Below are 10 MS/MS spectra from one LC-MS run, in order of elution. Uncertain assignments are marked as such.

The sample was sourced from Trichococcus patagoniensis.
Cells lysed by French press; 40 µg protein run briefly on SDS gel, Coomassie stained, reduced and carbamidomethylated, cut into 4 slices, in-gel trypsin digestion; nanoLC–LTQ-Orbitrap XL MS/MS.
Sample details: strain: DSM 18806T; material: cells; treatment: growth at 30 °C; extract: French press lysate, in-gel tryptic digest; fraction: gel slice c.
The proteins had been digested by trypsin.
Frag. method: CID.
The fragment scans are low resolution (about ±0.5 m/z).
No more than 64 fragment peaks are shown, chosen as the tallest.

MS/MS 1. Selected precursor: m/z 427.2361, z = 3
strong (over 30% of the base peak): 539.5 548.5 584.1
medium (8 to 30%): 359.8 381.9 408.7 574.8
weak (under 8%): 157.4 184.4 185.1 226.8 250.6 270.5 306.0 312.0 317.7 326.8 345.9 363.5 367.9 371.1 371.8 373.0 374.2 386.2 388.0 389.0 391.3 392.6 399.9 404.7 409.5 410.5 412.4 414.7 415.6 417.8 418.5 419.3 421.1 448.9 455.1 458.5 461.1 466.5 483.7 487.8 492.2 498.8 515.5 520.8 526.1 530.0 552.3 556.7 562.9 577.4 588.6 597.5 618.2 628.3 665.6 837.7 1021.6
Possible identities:
1. IAEEGKFETKK [85%]
Formula: C57H94N14O19; Order not fixed by the main ion series: G5-K6, F7-K11
Peak assignments:
185.1 b2+
326.8 y5++
381.9 y6-H2O++
419.3 y7++
483.7 y8++
539.5 y9-H2O++
548.5 y9++
574.8 y10-H2O++
584.1 y10++
628.3 b6+

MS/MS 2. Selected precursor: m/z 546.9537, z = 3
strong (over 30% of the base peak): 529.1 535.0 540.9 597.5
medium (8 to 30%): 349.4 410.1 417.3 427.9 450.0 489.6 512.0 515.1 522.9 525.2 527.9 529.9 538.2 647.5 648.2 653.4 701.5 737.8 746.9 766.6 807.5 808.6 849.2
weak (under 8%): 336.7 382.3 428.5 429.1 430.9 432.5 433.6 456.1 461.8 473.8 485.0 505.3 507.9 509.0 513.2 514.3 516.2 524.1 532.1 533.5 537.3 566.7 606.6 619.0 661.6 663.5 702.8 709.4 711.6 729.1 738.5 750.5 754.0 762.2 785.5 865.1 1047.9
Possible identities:
1. EGSATISKVNYRGEK [80%]
Peak assignments:
540.9 y9++
597.5 y10++
648.2 y11++
766.6 y6+

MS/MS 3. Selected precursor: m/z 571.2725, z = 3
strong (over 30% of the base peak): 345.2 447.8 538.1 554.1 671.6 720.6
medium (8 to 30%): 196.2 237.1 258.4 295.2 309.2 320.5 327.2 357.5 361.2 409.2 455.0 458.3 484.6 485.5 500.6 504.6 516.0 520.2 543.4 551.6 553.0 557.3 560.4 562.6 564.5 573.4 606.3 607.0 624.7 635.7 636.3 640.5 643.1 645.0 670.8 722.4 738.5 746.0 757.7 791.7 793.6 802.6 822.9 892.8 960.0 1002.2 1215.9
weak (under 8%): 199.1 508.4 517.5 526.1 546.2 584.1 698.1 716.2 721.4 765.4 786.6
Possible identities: unassigned

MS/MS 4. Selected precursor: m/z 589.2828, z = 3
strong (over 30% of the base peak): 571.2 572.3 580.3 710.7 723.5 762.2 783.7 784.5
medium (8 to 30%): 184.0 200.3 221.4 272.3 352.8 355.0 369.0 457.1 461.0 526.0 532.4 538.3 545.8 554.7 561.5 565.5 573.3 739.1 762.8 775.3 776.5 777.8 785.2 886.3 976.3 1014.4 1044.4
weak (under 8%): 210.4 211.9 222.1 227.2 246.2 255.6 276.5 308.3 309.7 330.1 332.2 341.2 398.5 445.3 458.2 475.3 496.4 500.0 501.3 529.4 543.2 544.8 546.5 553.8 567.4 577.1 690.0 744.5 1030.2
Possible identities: no peptide assigned

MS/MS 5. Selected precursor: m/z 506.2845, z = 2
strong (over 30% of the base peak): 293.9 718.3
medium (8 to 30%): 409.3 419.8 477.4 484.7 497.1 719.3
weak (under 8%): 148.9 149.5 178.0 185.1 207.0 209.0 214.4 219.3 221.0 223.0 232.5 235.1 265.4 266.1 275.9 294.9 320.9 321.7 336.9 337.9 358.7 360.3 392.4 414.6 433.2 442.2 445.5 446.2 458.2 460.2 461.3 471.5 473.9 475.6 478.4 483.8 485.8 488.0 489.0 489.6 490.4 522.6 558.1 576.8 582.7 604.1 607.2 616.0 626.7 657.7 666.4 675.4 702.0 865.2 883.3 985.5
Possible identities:
1. AYRVIDFK [55%]
Peak assignments:
207.0 a2+
235.1 b2+
293.9 y2+
409.3 y3+
490.4 b4+
497.1 parent-H2O++
718.3 b6+
719.3 b6+ iso1

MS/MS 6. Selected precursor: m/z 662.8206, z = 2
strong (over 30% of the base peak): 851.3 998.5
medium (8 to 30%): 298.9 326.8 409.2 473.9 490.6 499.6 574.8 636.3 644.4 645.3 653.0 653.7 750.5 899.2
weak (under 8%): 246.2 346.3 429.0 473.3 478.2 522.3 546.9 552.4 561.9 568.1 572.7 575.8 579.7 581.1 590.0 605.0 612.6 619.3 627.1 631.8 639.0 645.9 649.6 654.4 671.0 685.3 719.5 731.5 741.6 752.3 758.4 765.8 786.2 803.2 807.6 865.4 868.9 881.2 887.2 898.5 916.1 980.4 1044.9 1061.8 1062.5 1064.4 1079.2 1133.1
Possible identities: unassigned

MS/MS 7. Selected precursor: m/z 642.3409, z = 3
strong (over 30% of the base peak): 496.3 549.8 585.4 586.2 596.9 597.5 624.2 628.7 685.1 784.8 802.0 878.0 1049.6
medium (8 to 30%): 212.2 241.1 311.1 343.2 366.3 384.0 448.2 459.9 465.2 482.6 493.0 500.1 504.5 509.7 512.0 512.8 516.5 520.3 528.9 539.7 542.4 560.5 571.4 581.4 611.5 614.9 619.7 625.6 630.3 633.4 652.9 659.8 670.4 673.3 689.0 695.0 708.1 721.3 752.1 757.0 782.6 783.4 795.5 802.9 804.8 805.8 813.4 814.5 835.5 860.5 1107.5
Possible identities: no confident match

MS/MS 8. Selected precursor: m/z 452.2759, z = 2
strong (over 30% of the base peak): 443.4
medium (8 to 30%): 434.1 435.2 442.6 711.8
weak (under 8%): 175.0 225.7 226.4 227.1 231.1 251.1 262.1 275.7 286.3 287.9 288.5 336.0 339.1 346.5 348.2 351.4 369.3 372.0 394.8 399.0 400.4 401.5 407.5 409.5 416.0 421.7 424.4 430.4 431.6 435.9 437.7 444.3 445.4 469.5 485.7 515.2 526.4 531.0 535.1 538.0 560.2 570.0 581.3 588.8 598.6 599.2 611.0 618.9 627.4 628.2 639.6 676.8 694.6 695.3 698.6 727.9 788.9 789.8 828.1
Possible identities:
1. QFINLIR [65%]
Peak assignments:
175.0 y1+
443.4 parent-H2O++
515.2 y4+
599.2 b5-NH3+
628.2 y5+

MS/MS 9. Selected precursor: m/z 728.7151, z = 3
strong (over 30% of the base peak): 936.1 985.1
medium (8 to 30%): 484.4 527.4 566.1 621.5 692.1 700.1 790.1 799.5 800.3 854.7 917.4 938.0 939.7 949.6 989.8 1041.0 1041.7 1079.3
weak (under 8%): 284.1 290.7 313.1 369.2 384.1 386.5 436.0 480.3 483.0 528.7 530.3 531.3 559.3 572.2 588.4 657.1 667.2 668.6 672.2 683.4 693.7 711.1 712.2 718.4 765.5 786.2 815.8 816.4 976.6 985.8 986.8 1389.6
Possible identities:
1. LTVYENIAYAMEVVEKSPK [90%]
Formula: C99H158N22O31S; Order not fixed by the main ion series: L1-T2, Y4-Y9, A10-E12, V13-K19
Peak assignments:
559.3 y10++
700.1 b12++
790.1 y14++ or b14-H2O++
816.4 b7-NH3+
854.7 y15++ or b15-H2O++
936.1 y16++
976.6 y17-H2O++
985.1 y17++

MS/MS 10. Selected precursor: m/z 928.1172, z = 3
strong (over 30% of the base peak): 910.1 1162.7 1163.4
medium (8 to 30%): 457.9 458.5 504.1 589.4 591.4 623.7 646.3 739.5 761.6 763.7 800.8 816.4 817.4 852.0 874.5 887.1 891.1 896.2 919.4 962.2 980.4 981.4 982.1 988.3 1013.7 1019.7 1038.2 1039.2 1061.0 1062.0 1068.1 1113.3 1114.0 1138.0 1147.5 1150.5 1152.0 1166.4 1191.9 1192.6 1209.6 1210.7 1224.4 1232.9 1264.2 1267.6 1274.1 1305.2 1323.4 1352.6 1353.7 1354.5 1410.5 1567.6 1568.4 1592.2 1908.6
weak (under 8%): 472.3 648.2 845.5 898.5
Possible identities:
1. AFVGDEPFVVMLGDDLM(+15.99)EDEVPLTK [70%]
Peak assignments:
457.9 y4+
739.5 y13++ or b14++
962.2 b9+
982.1 b18-H2O++
1113.3 b20++
1162.7 b21++
1232.9 y22++
1305.2 y11+ or b12+